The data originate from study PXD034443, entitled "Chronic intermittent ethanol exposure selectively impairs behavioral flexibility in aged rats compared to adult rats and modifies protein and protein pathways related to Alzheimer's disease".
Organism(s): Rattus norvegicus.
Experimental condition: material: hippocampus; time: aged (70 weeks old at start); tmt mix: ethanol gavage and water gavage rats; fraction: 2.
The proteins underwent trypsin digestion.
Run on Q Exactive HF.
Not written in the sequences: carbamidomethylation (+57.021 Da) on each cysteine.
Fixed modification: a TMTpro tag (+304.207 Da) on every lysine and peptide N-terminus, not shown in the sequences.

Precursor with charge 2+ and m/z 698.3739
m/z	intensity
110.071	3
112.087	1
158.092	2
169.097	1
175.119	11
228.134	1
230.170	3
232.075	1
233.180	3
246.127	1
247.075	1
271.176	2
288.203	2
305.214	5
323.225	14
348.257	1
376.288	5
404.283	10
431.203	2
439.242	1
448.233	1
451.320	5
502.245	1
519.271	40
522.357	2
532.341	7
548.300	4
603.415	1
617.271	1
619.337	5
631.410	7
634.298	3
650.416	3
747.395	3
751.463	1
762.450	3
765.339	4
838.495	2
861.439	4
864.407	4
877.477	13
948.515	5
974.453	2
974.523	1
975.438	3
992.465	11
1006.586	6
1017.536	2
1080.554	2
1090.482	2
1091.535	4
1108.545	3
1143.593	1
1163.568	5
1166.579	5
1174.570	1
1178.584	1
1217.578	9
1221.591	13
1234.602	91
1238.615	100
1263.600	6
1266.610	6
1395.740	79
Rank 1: VQVMDACLR (very high)
Mods: only the fixed ones
Theoretical neutral mass: 1394.7335 Da
Error: -0.2 ppm
Explained intensity: 42%
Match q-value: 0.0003
Neutral mass: 1394.733 Da
Order taken from the database: none
Fragment assignments:
| m/z | ion |
|---|---|
| 112.09 | R-NH3 immonium |
| 158.09 | y1-NH3 |
| 175.12 | y1 |
| 271.18 | y2-NH3 |
| 288.20 | y2 |
| 305.21 | whole tag |
| 376.29 | a1 |
| 404.28 | b1 |
| 431.20 | y3-NH3 |
| 448.23 | y3 |
| 502.25 | y4-NH3 |
| 519.27 | y4 |
| 532.34 | b2 |
| 603.42 | a3 |
| 617.27 | y5-NH3 |
| 631.41 | b3 |
| 634.30 | y5 |
| 762.45 | b4 |
| 765.34 | y6 |
| 864.41 | y7 |
| 877.48 | b5 |
| 948.52 | b6 |
| 974.45 | y8-H2O |
| 975.44 | y8-NH3 |
| 992.47 | y8 |
| 1080.55 | a7 |
| 1108.55 | b7 |
| 1395.74 | parent |